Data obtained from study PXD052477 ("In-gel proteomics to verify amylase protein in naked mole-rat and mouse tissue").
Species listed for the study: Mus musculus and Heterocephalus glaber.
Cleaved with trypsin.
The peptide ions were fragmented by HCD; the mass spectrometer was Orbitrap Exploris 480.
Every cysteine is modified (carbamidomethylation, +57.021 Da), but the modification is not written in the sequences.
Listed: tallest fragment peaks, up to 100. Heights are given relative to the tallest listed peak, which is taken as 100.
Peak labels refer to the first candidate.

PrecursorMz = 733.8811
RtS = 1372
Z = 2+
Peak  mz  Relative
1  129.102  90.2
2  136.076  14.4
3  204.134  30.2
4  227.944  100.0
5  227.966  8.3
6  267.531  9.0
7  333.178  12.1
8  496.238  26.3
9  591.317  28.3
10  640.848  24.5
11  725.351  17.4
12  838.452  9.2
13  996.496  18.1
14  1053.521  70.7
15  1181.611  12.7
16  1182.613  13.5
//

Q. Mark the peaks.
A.
129.102,y(1)-H2O
136.076,imm(Y)
204.134,y(2)
333.178,y(3)
496.238,y(4)
591.317,y(11)++
640.848,y(12)++
725.351,y(6)
996.496,y(9)
1053.521,y(10)
1181.611,y(11)
1182.613,y(11) M+1

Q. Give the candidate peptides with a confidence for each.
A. ADVKGGTLTQYEGK, 0.99

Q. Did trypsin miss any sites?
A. 1 found, after K4.

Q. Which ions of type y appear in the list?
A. y2, y3, y4, y6, y9, y10, y11 and y12.

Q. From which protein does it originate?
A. UTP--glucose-1-phosphate uridylyltransferase (Ugp2, Q91ZJ5, Mus musculus), residues 288 to 301 (not unique: other genes encoding it, 1).

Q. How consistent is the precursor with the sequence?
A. That is an error of +4.3 ppm, since the calculated m/z is 733.8779.